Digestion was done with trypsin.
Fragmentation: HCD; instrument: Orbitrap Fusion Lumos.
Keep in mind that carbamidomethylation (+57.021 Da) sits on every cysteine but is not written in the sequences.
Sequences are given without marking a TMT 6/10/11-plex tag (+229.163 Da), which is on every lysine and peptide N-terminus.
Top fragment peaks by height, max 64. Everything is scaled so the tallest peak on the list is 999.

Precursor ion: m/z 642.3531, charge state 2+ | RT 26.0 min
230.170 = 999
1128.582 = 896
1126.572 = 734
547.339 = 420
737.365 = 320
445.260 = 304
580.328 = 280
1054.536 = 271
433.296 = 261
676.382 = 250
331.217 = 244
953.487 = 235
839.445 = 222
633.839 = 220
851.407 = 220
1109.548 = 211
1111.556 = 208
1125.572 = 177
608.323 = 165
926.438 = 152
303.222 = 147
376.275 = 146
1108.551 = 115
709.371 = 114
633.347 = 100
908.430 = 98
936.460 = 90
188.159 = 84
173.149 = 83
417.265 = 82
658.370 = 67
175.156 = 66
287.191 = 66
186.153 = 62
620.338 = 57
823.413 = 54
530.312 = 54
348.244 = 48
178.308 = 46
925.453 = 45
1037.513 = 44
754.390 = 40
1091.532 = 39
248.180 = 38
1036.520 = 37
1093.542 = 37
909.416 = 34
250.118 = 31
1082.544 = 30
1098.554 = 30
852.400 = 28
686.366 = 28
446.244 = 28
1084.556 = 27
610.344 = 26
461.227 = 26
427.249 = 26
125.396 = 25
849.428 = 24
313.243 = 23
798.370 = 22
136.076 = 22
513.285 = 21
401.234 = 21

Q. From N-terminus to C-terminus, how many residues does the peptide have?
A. A total of 7 residues.

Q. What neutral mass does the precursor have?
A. 1282.692 Da. Working: subtract the proton mass 1.00728 from the m/z, then multiply by 2.

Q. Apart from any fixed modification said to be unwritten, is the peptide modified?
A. No, none.

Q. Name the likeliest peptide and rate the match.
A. TNYENGK
Confidence: confident, 99%

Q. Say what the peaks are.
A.
* 136.076 = imm Y
* 230.170 = intact tag
* 303.222 = a(1)
* 331.217 = b(1)
* 376.275 = y(1)
* 417.265 = a(2)
* 427.249 = b(2)-H2O
* 433.296 = y(2)
* 445.260 = b(2)
* 530.312 = y(3)-NH3
* 547.339 = y(3)
* 580.328 = a(3)
* 608.323 = b(3)
* 633.347 = parent-H2O++
* 633.839 = parent-NH3++
* 658.370 = y(4)-H2O
* 676.382 = y(4)
* 709.371 = a(4)
* 737.365 = b(4)
* 823.413 = a(5)
* 839.445 = y(5)
* 851.407 = b(5)
* 908.430 = b(6)
* 936.460 = y(6)-NH3
* 953.487 = y(6)

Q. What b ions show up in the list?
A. b1, b2, b3, b4, b5 and b6.